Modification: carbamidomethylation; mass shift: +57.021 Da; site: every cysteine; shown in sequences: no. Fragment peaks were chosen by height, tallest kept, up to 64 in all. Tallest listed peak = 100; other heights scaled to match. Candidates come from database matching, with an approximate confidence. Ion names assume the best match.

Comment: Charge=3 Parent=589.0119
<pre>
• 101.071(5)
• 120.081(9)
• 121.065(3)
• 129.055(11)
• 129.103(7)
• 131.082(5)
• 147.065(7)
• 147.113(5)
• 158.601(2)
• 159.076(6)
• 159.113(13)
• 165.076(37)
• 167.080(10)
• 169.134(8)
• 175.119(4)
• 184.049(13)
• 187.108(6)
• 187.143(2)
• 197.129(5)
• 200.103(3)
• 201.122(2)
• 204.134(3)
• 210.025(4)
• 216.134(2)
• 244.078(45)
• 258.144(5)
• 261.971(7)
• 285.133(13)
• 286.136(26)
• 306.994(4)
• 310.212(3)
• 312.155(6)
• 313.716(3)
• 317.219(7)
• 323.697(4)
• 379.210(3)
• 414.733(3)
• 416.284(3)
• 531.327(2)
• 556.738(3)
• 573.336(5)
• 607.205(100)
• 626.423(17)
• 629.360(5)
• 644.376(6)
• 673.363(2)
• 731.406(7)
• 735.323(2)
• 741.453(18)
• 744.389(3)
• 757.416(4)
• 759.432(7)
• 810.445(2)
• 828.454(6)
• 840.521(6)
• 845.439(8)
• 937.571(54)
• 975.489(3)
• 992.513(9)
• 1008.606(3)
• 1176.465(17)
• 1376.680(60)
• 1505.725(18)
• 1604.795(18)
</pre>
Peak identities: y1+ +K at 147.113 | y2+ +G at 204.134 | y3+ +L at 317.219 | y3++ at 159.113 | y4+ +V at 416.284 | y6+ +PI at 626.423 | y6++ at 313.716 | y7+ +D at 741.453 | y8+ +V at 840.521 | y9+ +P at 937.571 | y10+ +A at 1008.606 | b2+ +SK at 216.134 | b6+ at 629.360 | b7+ +Q at 757.416 | b7++ at 379.210 | b8+ +A at 828.454 | b8++ at 414.733 | y1-H2O+ at 129.103 | y2-NH3+ at 187.108 | b8-H2O+ at 810.445 | internal PIV at 310.212 | internal PVD at 312.155 | imm Q at 101.071
Best match: SKQLTAQAPVDPIVLGK - 0.99
Mods: none; Chemical formula: C79H137N21O24; Monoisotopic mass: 1764.0145 Da; Error: -0.4 ppm; Protein's organism: Escherichia coli

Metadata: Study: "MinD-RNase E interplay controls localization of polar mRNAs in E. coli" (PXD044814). The sample analysed here came from Escherichia coli. The digesting enzyme was trypsin. Spectra were acquired on Q Exactive Plus. Fragment m/z values are singly charged equivalents where a charge could be assigned, and as recorded otherwise.